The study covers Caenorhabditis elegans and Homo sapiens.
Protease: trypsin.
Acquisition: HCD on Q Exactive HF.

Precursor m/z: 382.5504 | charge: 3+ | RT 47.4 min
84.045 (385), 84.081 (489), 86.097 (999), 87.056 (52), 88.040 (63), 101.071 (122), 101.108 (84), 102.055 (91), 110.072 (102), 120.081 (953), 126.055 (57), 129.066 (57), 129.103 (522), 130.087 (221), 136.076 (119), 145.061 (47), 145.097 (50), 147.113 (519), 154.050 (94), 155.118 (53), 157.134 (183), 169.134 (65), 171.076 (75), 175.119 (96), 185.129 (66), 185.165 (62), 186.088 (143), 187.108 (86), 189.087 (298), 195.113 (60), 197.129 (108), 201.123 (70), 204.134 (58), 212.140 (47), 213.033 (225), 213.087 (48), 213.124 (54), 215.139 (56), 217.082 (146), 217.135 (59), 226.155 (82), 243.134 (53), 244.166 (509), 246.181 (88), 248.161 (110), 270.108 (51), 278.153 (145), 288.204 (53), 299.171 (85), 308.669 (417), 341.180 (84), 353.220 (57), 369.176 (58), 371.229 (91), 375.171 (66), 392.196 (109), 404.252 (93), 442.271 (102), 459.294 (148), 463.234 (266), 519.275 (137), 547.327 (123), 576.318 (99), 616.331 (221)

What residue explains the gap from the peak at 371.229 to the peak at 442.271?
Delta = 71.042; match: alanine (A) (residue mass 71.037).

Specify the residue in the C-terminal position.
Lysine, symbol K.

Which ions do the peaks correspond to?
y1 +K (147.113), y2 +M (278.153), y3 +N (392.196), y4 +A (463.234), y5 +L (576.318), b3 +KIE (371.229), b4 +A (442.271), y1-H2O (129.103), y1-NH3 (130.087), y3-NH3 (375.171), b3-H2O (353.220), b4-NH3²⁺ (213.124), a1 (101.108), internal LAN (299.171), immonium E-H2O (84.045), immonium K-NH3 (84.081), immonium L/I (86.097), immonium N (87.056), immonium Q (101.071), immonium E (102.055)

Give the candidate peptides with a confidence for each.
{"KIEAQLANMK": 0.99}